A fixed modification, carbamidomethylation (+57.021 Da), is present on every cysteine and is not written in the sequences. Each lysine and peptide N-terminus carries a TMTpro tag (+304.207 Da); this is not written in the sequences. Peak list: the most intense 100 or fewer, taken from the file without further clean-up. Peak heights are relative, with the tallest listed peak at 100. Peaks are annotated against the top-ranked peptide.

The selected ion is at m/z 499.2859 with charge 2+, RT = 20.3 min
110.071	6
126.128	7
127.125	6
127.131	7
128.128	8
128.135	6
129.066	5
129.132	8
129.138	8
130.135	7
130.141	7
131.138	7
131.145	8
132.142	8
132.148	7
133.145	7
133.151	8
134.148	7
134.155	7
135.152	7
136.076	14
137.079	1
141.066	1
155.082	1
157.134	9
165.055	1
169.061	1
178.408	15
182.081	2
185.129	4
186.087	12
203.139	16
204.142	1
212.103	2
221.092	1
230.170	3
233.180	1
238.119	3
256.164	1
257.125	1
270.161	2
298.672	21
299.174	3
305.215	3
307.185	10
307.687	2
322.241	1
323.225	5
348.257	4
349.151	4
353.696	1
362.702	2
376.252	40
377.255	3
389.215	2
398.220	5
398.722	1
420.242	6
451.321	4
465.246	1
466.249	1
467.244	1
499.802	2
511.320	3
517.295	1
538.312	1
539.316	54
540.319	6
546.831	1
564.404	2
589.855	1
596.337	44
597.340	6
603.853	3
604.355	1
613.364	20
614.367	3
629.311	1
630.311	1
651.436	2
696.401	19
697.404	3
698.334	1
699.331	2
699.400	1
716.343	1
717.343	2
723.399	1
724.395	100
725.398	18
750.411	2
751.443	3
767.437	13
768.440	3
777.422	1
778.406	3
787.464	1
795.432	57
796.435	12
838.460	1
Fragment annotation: 203.139 (y2+ +LA), 376.252 (b1+ +A), 539.316 (b2+ +Y), 596.337 (b3+ +G), 724.395 (b4+ +Q), 795.432 (b5+ +A), 185.129 (y2-H2O+), 256.164 (y3-H2O+), 777.422 (b5-H2O+), 778.406 (b5-NH3+), 348.257 (a1+), 511.320 (a2+), 696.401 (a4+), 767.437 (a5+), 186.087 (int(GQ)), 221.092 (int(YG)), 257.125 (int(GQA)), 349.151 (int(YGQ)), 136.076 (Imm-Y), 305.215 (tag ion), 126.128 (tag reporter), 127.125 (tag reporter), 127.131 (tag reporter), 128.128 (tag reporter), 128.135 (tag reporter), 129.132 (tag reporter), 129.138 (tag reporter), 130.135 (tag reporter), 130.141 (tag reporter), 131.138 (tag reporter), 131.145 (tag reporter), 132.142 (tag reporter), 132.148 (tag reporter), 133.145 (tag reporter), 133.151 (tag reporter), 134.148 (tag reporter), 134.155 (tag reporter), 135.152 (tag reporter), 137.079 (Imm-Y isotope), 204.142 (y2+ isotope), 377.255 (b1+ isotope), 540.319 (b2+ isotope), 597.340 (b3+ isotope), 697.404 (a4+ isotope), 725.398 (b4+ isotope), 768.440 (a5+ isotope), 796.435 (b5+ isotope)
Assignment: AYGQALA 0.95
Modified residues: only the fixed ones; Formula: C39[13C]7H73N9[15N]2O13; Cleavages seen: 5 of 6; Neutral mass: 996.557 Da; Termini: one end was not made by the enzyme; Order not shown by the fragments: L6-A7

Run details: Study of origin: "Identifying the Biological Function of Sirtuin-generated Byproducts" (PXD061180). The sample is from Homo sapiens. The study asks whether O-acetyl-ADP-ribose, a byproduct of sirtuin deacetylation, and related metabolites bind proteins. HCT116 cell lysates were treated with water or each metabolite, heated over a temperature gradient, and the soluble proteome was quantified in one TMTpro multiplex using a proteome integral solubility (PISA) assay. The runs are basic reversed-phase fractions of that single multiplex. Conditions of this sample: strain: HCT116; material: cell lysate; extract: soluble fraction after 48-58 °C heat gradient; multiplexed treatments: water control, O-acetyl-ADP-ribose, ADP-ribose, nicotinamide, NAD, AMP (1 mM each). The enzyme used for digestion was trypsin. Data were collected with HCD fragmentation on Orbitrap Fusion Lumos.